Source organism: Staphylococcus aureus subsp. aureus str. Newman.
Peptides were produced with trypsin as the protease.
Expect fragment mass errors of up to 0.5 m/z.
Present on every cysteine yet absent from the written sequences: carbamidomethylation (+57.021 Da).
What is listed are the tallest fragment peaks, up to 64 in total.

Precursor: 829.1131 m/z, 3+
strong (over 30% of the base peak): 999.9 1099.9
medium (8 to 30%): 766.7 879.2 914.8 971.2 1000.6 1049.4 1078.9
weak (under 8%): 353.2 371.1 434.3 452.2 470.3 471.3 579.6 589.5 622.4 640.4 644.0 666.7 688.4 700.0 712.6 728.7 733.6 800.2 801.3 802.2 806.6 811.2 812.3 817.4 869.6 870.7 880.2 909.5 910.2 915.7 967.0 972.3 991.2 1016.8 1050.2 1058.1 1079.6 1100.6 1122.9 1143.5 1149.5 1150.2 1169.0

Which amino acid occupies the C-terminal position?
Arginine, symbol R.

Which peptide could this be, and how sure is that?
STVTVGLADAFHELNKNVMVALR, probability 0.99

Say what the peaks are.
[(371.1, "b4-H2O"), (470.3, "b5-H2O"), (471.3, "b5-H2O M+1"), (766.7, "y21 3+"), (879.2, "y15 2+"), (914.8, "y16 2+"), (971.2, "y17 2+"), (999.9, "y18 2+"), (1049.4, "y19 2+"), (1099.9, "y20 2+ or b21 2+")]